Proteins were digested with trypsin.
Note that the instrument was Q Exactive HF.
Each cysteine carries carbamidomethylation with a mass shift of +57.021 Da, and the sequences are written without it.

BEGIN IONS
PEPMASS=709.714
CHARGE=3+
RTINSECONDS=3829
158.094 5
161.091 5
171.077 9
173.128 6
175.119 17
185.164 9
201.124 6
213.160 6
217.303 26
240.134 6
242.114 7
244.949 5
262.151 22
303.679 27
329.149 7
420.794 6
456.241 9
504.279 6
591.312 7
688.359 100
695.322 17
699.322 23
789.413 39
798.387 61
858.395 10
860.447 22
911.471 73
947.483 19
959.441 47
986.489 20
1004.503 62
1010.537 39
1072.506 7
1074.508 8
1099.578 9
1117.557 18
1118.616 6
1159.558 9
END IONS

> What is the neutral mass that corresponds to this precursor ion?
From (m/z − 1.00728) × 3 we get 2126.120 Da.

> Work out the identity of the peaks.
y1 +R 175.119 | y2 +S 262.151 | y4 +IE 504.279 | y5 +S 591.312 | y6 +P 688.359 | y7 +T 789.413 | y8 +A 860.447 | y9 +S 947.483 | y10 +G 1004.503 | b6 699.322 | b7 +V 798.387 | b8 +L 911.471 | b8 2+ 456.241 | b9 +V 1010.537 | y1-NH3 158.094 | y10-H2O 986.489 | y11-H2O 1099.578 | int. SI-CO 173.128 | int. VL-CO 185.164 | int. SI 201.124 | int. VL 213.160

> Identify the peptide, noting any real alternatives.
AQYHQAVLVLGSATPSIESR [secure]

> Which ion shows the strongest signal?
That's y6 at m/z 688.359, in other words the last 6 residues (PSIESR), charge 1+.

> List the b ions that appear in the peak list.
b6, b7, b8 and b9.

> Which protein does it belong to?
Replication restart protein PriA (priA, A0AAX1JZV9), residues 405 to 424.

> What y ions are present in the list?
y1, y2, y4, y5, y6, y7, y8, y9 and y10.